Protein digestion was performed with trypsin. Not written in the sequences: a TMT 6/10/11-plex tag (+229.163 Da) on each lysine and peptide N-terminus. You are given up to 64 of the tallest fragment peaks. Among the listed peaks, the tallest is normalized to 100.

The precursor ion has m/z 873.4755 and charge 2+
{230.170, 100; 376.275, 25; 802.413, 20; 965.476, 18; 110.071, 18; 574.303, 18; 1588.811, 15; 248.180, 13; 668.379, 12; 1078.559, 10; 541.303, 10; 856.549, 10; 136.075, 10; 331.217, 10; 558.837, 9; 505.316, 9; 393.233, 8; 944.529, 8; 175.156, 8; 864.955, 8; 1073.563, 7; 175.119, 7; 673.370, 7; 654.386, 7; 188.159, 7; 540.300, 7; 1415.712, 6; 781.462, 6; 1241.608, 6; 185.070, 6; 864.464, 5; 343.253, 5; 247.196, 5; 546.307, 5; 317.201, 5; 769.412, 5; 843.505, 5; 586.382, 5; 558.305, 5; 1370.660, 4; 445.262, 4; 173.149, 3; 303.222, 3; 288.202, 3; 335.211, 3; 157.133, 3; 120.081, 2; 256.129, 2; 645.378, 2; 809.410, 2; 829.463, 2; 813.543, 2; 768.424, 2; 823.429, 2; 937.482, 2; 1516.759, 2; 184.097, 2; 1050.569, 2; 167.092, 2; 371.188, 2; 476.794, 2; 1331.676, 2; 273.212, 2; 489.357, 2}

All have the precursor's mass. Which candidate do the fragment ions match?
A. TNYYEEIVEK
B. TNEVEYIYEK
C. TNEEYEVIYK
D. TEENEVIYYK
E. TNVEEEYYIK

It is B, TNEVEYIYEK. A count of matched b and y ions gives 7 for A, 15 for B, 6 for C, 4 for D and 10 for E.

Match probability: 0.99
Interpreted peaks: [(376.275, "y(1)"), (505.316, "y(2)"), (668.379, "y(3)"), (781.462, "y(4)"), (944.529, "y(5)"), (1073.563, "y(6)"), (1415.712, "y(9)"), (331.217, "b(1)"), (445.262, "b(2)"), (574.303, "b(3)"), (673.370, "b(4)"), (802.413, "b(5)"), (965.476, "b(6)"), (1078.559, "b(7)"), (1370.660, "b(9)"), (303.222, "a(1)"), (546.307, "a(3)"), (645.378, "a(4)"), (937.482, "a(6)"), (1050.569, "a(7)"), (864.464, "p-18(2+)"), (864.955, "p-17(2+)"), (136.075, "Imm-Y"), (230.170, "whole tag")]